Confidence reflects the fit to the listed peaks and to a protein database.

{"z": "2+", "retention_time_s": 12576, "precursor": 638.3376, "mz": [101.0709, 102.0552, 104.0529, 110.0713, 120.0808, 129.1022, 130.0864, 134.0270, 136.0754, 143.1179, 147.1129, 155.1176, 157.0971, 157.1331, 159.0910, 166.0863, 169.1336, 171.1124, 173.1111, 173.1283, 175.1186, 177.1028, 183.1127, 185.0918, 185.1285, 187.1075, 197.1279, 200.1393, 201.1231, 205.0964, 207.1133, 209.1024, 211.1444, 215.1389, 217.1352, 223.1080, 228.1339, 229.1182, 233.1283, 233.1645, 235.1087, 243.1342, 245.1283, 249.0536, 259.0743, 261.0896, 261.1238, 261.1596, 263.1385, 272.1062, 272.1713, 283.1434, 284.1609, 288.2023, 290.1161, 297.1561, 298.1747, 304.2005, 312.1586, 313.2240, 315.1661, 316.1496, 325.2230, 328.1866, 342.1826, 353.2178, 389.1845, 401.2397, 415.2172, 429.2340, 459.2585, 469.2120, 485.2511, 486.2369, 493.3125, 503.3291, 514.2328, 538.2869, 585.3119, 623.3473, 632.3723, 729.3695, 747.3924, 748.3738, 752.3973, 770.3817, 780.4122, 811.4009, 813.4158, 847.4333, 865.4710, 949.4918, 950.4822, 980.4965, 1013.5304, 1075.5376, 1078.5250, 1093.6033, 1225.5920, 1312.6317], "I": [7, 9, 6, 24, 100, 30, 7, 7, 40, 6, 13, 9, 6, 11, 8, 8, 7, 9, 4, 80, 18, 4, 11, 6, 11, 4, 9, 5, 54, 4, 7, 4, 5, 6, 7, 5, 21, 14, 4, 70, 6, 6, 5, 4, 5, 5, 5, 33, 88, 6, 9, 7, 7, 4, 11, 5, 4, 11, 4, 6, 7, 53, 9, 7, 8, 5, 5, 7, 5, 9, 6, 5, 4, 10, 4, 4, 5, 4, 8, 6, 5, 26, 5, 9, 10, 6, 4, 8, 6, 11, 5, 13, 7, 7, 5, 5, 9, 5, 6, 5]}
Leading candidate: SLDIVC[Carboxymethyl]KPVPF
Match confidence: 0.99
Other contenders: none close
Formula: C59H94N12O17S; Calculated mass: 1274.6581 Da; Precursor error: +2.0 ppm; Matched intensity: 39%; Bond coverage: 7 of 10; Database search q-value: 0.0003; From protein: Large ribosomal subunit protein uL15m (MRPL15, F6VPC6); Measured neutral mass: 1274.661 Da; Residues the ladder does not order: S1-L2, C6-K7, P8-V9
Annotation:
120.0808 Imm-F
166.0863 y1
173.1283 a2
183.1127 b2-H2O
201.1231 b2
245.1283 y2-H2O
263.1385 y2
316.1496 b3
325.2230 internal KPV
328.1866 internal DIV
389.1845 internal VC[Carboxymethyl]K
401.2397 a4
429.2340 b4
459.2585 y4
486.2369 internal VC[Carboxymethyl]KP
748.3738 y6
847.4333 y7
1013.5304 b9
1075.5376 y9

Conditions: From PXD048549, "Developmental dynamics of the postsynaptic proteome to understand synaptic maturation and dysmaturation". The study's record names Callithrix jacchus and Mus musculus. Sample details: health: normal; time: adult; extract: postsynaptic density fraction. Protein cleavage by trypsin. Mass spectrometer Q Exactive HF-X, fragmentation HCD.